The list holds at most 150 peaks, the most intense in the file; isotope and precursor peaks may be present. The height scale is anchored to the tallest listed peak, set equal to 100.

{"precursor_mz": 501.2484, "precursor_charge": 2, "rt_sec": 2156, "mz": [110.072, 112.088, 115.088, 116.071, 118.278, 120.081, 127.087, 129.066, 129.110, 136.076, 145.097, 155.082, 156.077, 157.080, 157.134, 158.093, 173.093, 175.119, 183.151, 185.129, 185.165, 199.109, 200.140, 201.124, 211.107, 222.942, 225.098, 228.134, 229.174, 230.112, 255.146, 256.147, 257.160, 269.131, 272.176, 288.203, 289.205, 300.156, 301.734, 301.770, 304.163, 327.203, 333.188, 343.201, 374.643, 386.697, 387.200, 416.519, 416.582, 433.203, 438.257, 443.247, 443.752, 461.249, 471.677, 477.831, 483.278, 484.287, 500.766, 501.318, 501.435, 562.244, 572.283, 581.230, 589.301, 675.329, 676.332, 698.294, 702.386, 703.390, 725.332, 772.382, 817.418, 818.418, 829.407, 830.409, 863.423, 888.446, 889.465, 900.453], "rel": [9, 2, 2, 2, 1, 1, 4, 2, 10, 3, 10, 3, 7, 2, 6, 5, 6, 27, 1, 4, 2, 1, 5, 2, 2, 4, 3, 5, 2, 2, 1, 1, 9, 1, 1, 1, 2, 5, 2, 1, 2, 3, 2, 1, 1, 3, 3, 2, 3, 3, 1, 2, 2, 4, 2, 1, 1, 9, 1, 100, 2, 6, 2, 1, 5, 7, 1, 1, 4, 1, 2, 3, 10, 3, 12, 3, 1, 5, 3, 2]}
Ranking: {"TAGPLEEER": "99%"}
Modifications: none
Theoretical neutral mass: 1000.4825 Da
Intensity explained: 26%
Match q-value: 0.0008
Protein match: Biliverdin reductase A (BLVRA, P53004)
Species: Homo sapiens
Peptide ends: one end was not made by the enzyme
Residues the ladder does not order: none
Annotated peaks:
112.088 → imm(R-17)
145.097 → a2
155.082 → b2-18
158.093 → y1-17
173.093 → b2
175.119 → y1
230.112 → b3
304.163 → y2
386.697 → y6(2+)
387.200 → y6(2+) M+1
433.203 → y3
562.244 → y4
675.329 → y5
676.332 → y5 M+1
772.382 → y6
829.407 → y7
830.409 → y7 M+1
900.453 → y8

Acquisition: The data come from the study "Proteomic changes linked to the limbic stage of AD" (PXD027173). The biological material was derived from Homo sapiens. Experimental condition: material: brain tissue, entorhinal cortex; clinical group: Alzheimer's disease (Braak stage III-IV); extract: NAS-d3 chemical acetylation, unenriched peptides (global proteome and acetylome). Enzymatic digestion was performed using trypsin. Measured on Q Exactive HF (HCD).